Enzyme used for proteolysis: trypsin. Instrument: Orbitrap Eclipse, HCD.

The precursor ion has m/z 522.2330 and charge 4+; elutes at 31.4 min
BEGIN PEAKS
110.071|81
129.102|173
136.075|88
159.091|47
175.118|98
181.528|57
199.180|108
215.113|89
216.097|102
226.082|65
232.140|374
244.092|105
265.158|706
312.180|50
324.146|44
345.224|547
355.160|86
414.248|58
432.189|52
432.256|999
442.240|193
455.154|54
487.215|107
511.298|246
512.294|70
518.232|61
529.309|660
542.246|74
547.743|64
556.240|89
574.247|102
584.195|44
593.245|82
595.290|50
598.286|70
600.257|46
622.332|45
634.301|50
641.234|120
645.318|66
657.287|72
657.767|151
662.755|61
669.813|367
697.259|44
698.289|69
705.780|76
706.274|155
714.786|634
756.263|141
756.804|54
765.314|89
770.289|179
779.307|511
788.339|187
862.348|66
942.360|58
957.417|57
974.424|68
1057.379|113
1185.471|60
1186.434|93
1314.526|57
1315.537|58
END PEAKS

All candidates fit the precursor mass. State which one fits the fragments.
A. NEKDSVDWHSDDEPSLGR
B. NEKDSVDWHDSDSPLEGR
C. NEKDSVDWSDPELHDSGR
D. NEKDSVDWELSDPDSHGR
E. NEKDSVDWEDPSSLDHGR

Select A (NEKDSVDWHSDDEPSLGR). Matched fragment ions of the b and y series: 14 for A, 9 for B, 7 for C, 7 for D and 8 for E.

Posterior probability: 99%
Fragment annotation:
imm(H)	110.071
imm(W)	159.091
y1	175.118
y2-NH3	215.113
a2	216.097
b2-H2O	226.082
y2	232.140
b2	244.092
y5^2	265.158
internal WH	324.146
y3	345.224
b3-NH3	355.160
y4-H2O	414.248
y4	432.256
internal HSDD	455.154
b4	487.215
y5-H2O	511.298
y5	529.309
y10-H2O^2	547.743
b9^2	556.240
b5	574.247
b12-H2O^2	705.780
b12-NH3^2	706.274
b12^2	714.786
b13^2	779.307
b7	788.339
b15-H2O^2	862.348
b8	974.424